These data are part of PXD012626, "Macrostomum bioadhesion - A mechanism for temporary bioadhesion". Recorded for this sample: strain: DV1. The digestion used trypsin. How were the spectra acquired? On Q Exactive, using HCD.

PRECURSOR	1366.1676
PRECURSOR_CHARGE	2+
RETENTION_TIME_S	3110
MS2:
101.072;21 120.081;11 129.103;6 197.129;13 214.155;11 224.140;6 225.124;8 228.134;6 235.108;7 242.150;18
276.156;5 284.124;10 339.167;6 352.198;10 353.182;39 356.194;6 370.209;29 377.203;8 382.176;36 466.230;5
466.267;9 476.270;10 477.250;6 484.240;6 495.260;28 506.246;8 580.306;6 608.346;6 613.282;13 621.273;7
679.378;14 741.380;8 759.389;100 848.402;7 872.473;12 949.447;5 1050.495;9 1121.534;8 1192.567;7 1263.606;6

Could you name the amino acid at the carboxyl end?
K (lysine).

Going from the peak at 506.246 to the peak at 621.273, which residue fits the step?
A gap of 115.027 fits aspartate (D), residue mass 115.027.

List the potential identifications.
QLQINVDEAQDTLAAATTNLDETEK
Match probability: 99%

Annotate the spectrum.
101.072 a1, 129.103 y1-H2O, 214.155 a2, 224.140 b2-H2O, 225.124 b2-NH3, 228.134 internal-IN, 242.150 b2, 276.156 y2, 352.198 b3-H2O, 353.182 b3-NH3, 356.194 internal-QIN, 370.209 b3, 377.203 y3, 466.267 b4-NH3, 506.246 y4, 580.306 b5-NH3, 621.273 y5, 679.378 b6-NH3, 848.402 y7, 949.447 y8, 1050.495 y9, 1121.534 y10, 1192.567 y11, 1263.606 y12

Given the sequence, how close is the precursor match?
The theoretical value, m/z 1366.1671, yields a relative error of +0.4 ppm.

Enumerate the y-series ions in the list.
y2, y3, y4, y5, y7, y8, y9, y10, y11 and y12.

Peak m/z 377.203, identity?
That's y3 at m/z 377.203, in other words the last 3 residues (TEK), charge 1+.